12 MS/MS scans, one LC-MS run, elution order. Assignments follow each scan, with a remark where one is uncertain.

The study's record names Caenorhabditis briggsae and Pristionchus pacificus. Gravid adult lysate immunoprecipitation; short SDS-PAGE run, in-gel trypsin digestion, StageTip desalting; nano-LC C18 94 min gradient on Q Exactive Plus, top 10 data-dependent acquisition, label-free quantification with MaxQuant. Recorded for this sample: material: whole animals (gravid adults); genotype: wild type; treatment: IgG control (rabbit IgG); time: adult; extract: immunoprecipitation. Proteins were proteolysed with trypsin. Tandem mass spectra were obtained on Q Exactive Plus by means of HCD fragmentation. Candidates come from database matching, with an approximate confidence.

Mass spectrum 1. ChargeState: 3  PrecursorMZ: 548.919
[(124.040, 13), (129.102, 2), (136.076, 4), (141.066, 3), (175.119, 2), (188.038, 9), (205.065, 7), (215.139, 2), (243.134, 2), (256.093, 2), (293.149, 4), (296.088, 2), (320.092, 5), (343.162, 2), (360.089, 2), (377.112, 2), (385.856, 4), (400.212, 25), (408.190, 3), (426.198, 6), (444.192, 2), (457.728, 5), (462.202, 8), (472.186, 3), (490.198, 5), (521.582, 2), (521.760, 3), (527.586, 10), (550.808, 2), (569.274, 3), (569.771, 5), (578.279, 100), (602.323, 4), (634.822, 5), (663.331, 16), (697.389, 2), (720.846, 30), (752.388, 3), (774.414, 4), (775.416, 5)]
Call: GM[Oxidation]DGLP[Oxidation]GADGRP[Oxidation]GAP[Oxidation]GR (prob. 75%)
Fragment assignments: b2-CH4SO 141.066; y1 175.119; b2 205.065; b3-CH4SO 256.093; b3 320.092; b4 377.112; y8²⁺ 400.212; b5-CH4SO 426.198; y9²⁺ 457.728; a5 462.202; b5-H2O 472.186; b5 490.198; y11²⁺ 521.760; prec-CH4SO³⁺ 527.586; y6-NH3 569.274; y12-NH3²⁺ 569.771; y12²⁺ 578.279; y13²⁺ 634.822; y14²⁺ 663.331; y15²⁺ 720.846

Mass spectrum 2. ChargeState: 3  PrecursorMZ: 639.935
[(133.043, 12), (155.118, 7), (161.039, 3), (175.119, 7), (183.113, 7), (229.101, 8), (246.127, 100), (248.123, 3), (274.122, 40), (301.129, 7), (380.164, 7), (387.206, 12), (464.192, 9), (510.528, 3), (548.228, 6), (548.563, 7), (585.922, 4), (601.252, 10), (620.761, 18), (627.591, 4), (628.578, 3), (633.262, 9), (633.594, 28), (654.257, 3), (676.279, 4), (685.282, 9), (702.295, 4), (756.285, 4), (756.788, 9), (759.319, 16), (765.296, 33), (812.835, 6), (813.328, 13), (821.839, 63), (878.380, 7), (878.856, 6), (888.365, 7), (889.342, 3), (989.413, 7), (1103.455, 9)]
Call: C[Carbamidomethyl]LLC[Carbamidomethyl]EHNTEGTHC[Carbamidomethyl]ER selected as M+2 (prob. 99%)
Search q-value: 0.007
Fragment assignments: a1 133.043; y1 175.119; a2 246.127; b2 274.122; y4²⁺ 301.129; y6²⁺ 380.164; b3 387.206; y3 464.192; y13³⁺ 548.228; y13³⁺ 13C 548.563; y14³⁺ 585.922; y4 601.252; y10²⁺ 620.761; prec-H2O³⁺ 633.262; prec-NH3³⁺ 633.594; b5 676.279; y11²⁺ 685.282; y5 702.295; y12-H2O²⁺ 756.285; y12-NH3²⁺ 756.788; y6 759.319; y12²⁺ 765.296; y13-H2O²⁺ 812.835; y13²⁺ 821.839; y14²⁺ 878.380; y7 888.365; y8 989.413; y9 1103.455

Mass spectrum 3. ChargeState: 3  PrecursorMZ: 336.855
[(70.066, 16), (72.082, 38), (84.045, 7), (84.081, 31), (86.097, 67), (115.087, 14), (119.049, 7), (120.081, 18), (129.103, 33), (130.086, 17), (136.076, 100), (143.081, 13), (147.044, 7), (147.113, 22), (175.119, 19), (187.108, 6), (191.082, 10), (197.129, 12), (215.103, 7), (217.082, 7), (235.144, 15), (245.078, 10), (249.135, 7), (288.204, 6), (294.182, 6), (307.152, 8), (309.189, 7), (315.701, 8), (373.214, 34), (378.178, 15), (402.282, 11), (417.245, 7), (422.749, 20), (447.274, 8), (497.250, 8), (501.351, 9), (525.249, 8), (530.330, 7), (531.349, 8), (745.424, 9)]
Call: YVDEVVKR selected as M+1 (prob. 90%)
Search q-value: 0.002
Protein match: choline-phosphate cytidylyltransferase (WBGene00304995, A0A8R1Z8J4)
Protein positions: 151-158
Fragment assignments: immonium V 72.082; immonium E-H2O 84.045; immonium K-NH3 84.081; immonium Y 136.076; y1 175.119; a2 235.144; y5²⁺ 315.701; y6²⁺ 373.214; y3 402.282; y7²⁺ 422.749; y4 501.351; y6 745.424

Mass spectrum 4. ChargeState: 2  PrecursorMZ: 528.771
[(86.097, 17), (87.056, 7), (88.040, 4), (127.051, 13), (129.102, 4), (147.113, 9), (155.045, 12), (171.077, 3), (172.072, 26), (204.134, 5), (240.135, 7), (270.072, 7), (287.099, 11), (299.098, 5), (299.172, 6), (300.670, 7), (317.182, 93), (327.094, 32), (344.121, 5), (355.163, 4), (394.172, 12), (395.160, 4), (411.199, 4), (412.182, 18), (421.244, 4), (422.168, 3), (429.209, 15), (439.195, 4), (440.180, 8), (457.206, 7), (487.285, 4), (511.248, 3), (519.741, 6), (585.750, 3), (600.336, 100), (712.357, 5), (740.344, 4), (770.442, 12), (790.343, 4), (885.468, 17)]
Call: GNDGLP[Oxidation]GLP[Oxidation]GK (prob. 90%)
Fragment assignments: immonium L/I 86.097; immonium N 87.056; immonium D 88.040; y1-H2O 129.102; y1 147.113; b2-NH3 155.045; internal-P[Oxidation]G 171.077; b2 172.072; y2 204.134; b3-NH3 270.072; b3 287.099; y3-H2O 299.172; y6²⁺ 300.670; y3 317.182; b4-NH3 327.094; b4 344.121; a5 429.209; b5-H2O 439.195; b5-NH3 440.180; b5 457.206; y5 487.285; y6 600.336; y8 770.442; y9 885.468

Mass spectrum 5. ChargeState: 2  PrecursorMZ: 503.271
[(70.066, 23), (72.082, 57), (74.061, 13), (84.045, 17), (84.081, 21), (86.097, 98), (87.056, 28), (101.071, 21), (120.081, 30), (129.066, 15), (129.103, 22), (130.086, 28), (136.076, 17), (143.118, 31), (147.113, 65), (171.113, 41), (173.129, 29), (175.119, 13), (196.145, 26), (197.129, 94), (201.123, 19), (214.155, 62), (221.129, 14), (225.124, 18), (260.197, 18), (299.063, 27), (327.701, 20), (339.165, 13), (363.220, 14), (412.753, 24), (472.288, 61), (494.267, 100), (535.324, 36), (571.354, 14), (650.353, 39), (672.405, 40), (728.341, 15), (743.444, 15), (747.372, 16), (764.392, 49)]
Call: QINN[Deamidated]GAFIK (prob. 99%)
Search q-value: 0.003
Protein match: Large ribosomal subunit protein uL30 (WBGene00094465, A0A2A6BUE6)
Protein positions: 112-120
Fragment assignments: immonium Q-NH3 84.045; immonium K-NH3 84.081; immonium L/I 86.097; immonium N 87.056; a1 101.071; immonium F 120.081; internal-GA 129.066; y1-H2O 129.103; y1-NH3 130.086; y1 147.113; a2 214.155; b2-NH3 225.124; y2 260.197; b3-NH3 339.165; prec-H2O²⁺ 494.267; y5 535.324; y6 650.353; b7-H2O 728.341; y7-NH3 747.372; y7 764.392

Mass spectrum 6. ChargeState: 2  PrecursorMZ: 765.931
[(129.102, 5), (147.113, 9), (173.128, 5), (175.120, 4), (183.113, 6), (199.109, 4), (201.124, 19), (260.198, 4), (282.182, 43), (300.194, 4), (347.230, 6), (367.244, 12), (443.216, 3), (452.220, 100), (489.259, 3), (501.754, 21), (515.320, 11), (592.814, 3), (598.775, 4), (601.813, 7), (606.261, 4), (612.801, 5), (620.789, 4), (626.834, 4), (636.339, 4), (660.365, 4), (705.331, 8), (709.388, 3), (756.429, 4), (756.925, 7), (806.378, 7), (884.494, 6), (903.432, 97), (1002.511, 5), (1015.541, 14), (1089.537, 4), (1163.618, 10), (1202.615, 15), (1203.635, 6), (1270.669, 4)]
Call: LPRPPPPEMPASLK selected as M+1 (prob. 99%)
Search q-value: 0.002
Fragment assignments: y1-H2O 129.102; y1 147.113; y2 260.198; y3 347.230; b3 367.244; y5 515.320; b12-H2O²⁺ 626.834; y12²⁺ 660.365; prec-H2O²⁺ 756.429; prec-NH3²⁺ 756.925; b8 884.494; b9 1015.541; y11 1163.618; b12 1270.669

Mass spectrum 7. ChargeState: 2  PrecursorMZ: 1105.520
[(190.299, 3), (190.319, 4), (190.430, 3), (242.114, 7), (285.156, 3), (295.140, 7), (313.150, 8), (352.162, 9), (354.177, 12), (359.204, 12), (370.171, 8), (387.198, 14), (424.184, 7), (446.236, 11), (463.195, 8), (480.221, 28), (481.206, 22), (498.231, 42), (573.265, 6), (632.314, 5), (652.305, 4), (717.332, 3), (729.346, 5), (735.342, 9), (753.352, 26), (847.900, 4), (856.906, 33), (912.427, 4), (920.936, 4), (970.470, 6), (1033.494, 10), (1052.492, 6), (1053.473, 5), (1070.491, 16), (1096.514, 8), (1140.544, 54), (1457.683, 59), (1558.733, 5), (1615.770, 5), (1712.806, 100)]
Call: SGPAGQPGTP[Oxidation]GFP[Oxidation]GPP[Oxidation]GAWSPSR (prob. 65%)
Fragment assignments: b3 242.114; a4 285.156; b4-H2O 295.140; b4 313.150; b5-H2O 352.162; internal-PAGQ 354.177; y3 359.204; b5 370.171; y4 446.236; b6-H2O 480.221; b6-NH3 481.206; b6 498.231; internal-PGTP[Oxidation]GF 573.265; y5 632.314; b8 652.305; y14²⁺ 729.346; b9-H2O 735.342; b9 753.352; y17-H2O²⁺ 847.900; y17²⁺ 856.906; y18-NH3²⁺ 912.427; y18²⁺ 920.936; y9 970.470; y21²⁺ 1033.494; b12-H2O 1052.492; b12-NH3 1053.473; b12 1070.491; prec-H2O²⁺ 1096.514; y11 1140.544; y14 1457.683; y15 1558.733; y17 1712.806

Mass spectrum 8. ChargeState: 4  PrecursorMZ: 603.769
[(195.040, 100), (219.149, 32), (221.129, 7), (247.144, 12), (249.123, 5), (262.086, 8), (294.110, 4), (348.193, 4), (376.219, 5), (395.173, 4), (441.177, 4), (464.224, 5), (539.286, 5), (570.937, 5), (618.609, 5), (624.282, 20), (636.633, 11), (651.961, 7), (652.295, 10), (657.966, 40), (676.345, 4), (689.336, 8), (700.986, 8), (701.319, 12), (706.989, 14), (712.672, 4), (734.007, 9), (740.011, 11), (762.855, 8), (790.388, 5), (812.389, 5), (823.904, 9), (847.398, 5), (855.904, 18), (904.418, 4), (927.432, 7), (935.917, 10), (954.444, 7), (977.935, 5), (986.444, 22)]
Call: GDVFTC[Carbamidomethyl]SVM[Oxidation]HEALHNHYTQK with a sodium ion in place of a proton (+21.982 Da) (unlocalised) (prob. 90%)
Fragment assignments: b2 195.040; internal-VF-CO 219.149; internal-FT-CO 221.129; internal-VF 247.144; internal-FT 249.123; internal-TC[Carbamidomethyl] 262.086; b3 294.110; internal-VFT 348.193; y3 376.219; b4 441.177; y7²⁺ 464.224; y4 539.286; y14³⁺ 570.937; y15³⁺ 624.282; y16³⁺ 657.966; y5 676.345; y11²⁺ 689.336; y17³⁺ 706.989; y18³⁺ 740.011; y12²⁺ 762.855; y6 790.388; y13²⁺ 812.389; y14-CH4SO²⁺ 823.904; y14-NH3²⁺ 847.398; y14²⁺ 855.904; y7 927.432; y15²⁺ 935.917; y16-CH4SO²⁺ 954.444; y16-NH3²⁺ 977.935; y16²⁺ 986.444

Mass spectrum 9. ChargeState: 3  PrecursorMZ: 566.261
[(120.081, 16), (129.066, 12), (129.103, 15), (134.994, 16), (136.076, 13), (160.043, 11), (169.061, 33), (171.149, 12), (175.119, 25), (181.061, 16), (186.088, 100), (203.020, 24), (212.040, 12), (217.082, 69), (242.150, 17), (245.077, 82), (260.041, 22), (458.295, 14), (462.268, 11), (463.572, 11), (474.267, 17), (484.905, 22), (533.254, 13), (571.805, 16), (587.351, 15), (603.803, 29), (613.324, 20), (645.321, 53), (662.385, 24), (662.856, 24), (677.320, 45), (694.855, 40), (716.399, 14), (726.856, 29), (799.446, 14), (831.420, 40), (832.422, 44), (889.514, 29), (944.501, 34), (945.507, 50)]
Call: DEVM[Oxidation]MM[Dioxidation]LHSLSSIR (prob. 45%) / DEVM[Oxidation]M[Dioxidation]MLHSLSSIR (prob. 40%)
Protein match: Uncharacterized protein (WBGene00104946, A0A8R1YFW3)
Protein positions: 1739-1752
Fragment assignments for the first candidate: y1 175.119; a2 217.082; b2 245.077; y4 462.268; y12³⁺ 484.905; y10²⁺ 603.803; y11-CH4SO²⁺ 645.321; y6 662.385; y11²⁺ 677.320; y12-CH4SO²⁺ 694.855; y12²⁺ 726.856; y7 799.446

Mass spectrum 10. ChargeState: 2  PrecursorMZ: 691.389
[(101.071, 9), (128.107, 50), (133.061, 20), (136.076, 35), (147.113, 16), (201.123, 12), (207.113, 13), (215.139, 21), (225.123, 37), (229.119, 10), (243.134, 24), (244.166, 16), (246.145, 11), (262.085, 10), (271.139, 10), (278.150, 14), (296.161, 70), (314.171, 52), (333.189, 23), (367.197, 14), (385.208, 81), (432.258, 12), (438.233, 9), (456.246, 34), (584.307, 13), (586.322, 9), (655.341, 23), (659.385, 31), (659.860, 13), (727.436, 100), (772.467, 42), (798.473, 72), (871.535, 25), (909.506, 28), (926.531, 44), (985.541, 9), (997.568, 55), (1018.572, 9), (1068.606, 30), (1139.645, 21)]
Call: [Acetyl]-LSAAAQAPAGEIIK (prob. 80%)
Fragment assignments: immonium Q 101.071; a1 128.107; y1 147.113; a2 215.139; b2-H2O 225.123; b2 243.134; internal-AAQ 271.139; b3-H2O 296.161; b3 314.171; b4-H2O 367.197; b4 385.208; b5-H2O 438.233; b5 456.246; b6 584.307; b7 655.341; y7 727.436; y8 798.473; y9-NH3 909.506; y9 926.531; y10 997.568; y11 1068.606; y12 1139.645

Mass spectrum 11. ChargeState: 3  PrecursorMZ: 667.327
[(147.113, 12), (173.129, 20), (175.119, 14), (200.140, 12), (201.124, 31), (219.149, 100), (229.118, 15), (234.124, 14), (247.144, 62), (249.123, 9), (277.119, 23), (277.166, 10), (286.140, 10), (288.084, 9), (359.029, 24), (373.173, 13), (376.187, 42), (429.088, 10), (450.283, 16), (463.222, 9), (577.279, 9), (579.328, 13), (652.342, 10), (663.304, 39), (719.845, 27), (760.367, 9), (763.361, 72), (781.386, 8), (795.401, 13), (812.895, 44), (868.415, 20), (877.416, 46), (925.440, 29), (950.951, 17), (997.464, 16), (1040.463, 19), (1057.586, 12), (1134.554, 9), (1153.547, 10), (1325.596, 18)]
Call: VFEVSLGDLN[Deamidated]GSESDFRK (prob. 99%)
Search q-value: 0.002
Fragment assignments: y1 147.113; internal-SL-CO 173.129; internal-SL 201.124; a2 219.149; internal-EV 229.118; b2 247.144; internal-FE-CO 249.123; internal-FE 277.119; internal-LGD 286.140; internal-SLGD 373.173; b3 376.187; y3 450.283; y8²⁺ 463.222; y10²⁺ 577.279; y5 652.342; y12²⁺ 663.304; y13²⁺ 719.845; y14²⁺ 763.361; y6 781.386; y15²⁺ 812.895; y7 868.415; y16²⁺ 877.416; y8 925.440; y17²⁺ 950.951; y9 1040.463; y10 1153.547; y12 1325.596

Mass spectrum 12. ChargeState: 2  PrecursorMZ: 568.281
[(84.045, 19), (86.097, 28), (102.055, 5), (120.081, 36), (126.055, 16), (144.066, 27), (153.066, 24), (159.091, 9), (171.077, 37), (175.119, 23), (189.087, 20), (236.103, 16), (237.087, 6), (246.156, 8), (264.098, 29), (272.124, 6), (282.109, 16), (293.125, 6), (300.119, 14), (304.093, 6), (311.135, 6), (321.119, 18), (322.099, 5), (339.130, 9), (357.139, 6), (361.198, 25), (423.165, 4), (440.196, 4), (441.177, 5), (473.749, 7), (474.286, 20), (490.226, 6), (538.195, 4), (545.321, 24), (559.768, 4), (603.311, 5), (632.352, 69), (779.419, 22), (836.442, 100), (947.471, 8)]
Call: [Acetyl]-EQGFSALWR (prob. 85%)
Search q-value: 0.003
Fragment assignments: immonium E-H2O 84.045; immonium L/I 86.097; immonium E 102.055; immonium F 120.081; a1 144.066; immonium W 159.091; y1 175.119; a2 272.124; b2-H2O 282.109; b2 300.119; b3-H2O 339.130; b3 357.139; y2 361.198; y8-H2O²⁺ 473.749; y3 474.286; y4 545.321; prec-NH3²⁺ 559.768; y5 632.352; y6 779.419; y7 836.442; y8-NH3 947.471